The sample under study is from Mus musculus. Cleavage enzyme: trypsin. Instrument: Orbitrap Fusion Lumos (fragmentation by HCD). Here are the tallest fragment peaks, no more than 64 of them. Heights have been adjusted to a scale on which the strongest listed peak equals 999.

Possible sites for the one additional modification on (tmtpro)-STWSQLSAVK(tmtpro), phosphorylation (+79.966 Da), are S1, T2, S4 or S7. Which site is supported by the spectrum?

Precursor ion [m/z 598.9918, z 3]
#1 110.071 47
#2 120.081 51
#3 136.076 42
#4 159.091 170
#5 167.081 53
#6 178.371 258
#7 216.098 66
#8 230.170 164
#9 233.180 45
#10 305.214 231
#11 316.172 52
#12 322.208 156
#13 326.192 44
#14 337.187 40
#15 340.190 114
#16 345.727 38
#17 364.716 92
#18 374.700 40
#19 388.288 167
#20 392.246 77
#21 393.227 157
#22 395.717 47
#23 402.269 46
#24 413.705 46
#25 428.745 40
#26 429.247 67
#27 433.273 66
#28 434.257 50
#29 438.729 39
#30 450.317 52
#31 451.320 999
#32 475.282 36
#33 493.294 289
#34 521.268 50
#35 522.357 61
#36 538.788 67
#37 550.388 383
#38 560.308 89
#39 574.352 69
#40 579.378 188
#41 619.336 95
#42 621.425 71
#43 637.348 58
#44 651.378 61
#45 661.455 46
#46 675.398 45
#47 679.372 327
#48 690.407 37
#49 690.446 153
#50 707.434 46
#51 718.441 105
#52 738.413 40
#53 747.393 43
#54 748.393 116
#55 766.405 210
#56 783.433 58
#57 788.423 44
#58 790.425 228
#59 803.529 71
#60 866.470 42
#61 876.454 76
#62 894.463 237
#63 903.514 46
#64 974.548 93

The modified residue is S7: (tmtpro)-STWSQLS(ph)AVK(tmtpro). For b4 at 766.405, y4 at 788.423 and b5 at 894.463, S7 gives a match and placement on S4 gives none. S7, not T2, is consistent with b2 at 493.294, b3 at 679.372 and b5 at 894.463. ion(s): b2 at 493.294, b3 at 679.372 and b5 at 894.463 | fits: S7 | does not fit: S1.

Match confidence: firm
Ion assignments: y1 = 451.320, y2 = 550.388, b3 = 679.372, b2 = 493.294, b5 = 894.463, intact tag = 305.214, b4 = 766.405, imm(W) = 159.091, y4-H3PO4 = 690.446, b4-H2O = 748.393, b1 = 392.246, b5-H2O = 876.454, y3 = 621.425, y5-H3PO4 = 803.529, internal SQ = 216.098, a3 = 651.378, y5-H3PO4++ = 402.269, y4 = 788.423, a5 = 866.470, a4 = 738.413, y4-H3PO4++ = 345.727, b2-H2O = 475.282